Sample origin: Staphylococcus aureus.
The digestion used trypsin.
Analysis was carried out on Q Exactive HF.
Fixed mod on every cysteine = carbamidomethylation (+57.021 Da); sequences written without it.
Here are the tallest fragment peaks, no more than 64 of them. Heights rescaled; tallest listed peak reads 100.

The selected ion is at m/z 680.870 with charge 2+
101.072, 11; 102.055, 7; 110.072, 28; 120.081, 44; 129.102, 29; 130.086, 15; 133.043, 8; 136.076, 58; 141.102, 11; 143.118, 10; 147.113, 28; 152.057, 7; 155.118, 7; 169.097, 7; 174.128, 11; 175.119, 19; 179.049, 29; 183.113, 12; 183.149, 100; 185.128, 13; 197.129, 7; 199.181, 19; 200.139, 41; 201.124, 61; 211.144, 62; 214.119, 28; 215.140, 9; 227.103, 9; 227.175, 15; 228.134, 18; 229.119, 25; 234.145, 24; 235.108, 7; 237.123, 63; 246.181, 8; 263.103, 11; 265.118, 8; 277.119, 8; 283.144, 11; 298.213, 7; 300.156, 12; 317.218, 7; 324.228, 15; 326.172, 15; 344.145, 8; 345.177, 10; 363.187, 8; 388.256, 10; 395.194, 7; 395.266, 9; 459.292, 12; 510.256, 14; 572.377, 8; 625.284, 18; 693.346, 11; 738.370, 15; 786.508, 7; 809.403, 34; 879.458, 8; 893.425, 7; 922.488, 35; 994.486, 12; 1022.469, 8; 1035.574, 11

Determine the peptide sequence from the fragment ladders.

Taking the precursor at m/z 680.870 with its charge of 2+, we get a neutral mass of 1359.725 Da.

y-ion ladder, read starting at the C-terminus, from H2O plus a proton (19.018):
y1 147.113: +128.095 = K
y2 234.145: +87.032 = S
y3 363.187: +129.042 = E
y4 510.256: +147.069 = F
y5 625.284: +115.028 = D
y6 738.370: +113.086 = L/I
y7 809.403: +71.033 = A
y8 922.488: +113.085 = L/I
y9 1035.574: +113.086 = L/I
Step from the last y ion to MH+: 325.16 = a gap of unknown composition

b ions, from the N-terminus, starting at a proton (1.007):
b2 229.119: +228.112 = a gap that may be D + L/I, or E + V, or M + P (this step gives no order)
b3 326.172: +97.053 = P

What the steps support is <228.112>PLLALDFESK; they leave the rest open. L = Leu or Ile.

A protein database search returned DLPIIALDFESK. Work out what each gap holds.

228.112 Da is DL, whose residues add up to 228.111.
The peptide's calculated mass is 1359.729 Da.

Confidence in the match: 0.99
Labelled peaks:
m/z 201.124: a2
m/z 120.081: immonium F
m/z 922.488: y8
m/z 809.403: y7
m/z 129.102: y1-H2O
m/z 147.113: y1
m/z 229.119: b2
m/z 234.145: y2
m/z 625.284: y5
m/z 738.370: y6
m/z 326.172: b3
m/z 130.086: y1-NH3
m/z 324.228: int LPI
m/z 510.256: y4
m/z 300.156: int ALD
m/z 1035.574: y9
m/z 345.177: y3-H2O
m/z 395.266: int PIIA
m/z 363.187: y3
m/z 298.213: int IIA
m/z 102.055: immonium E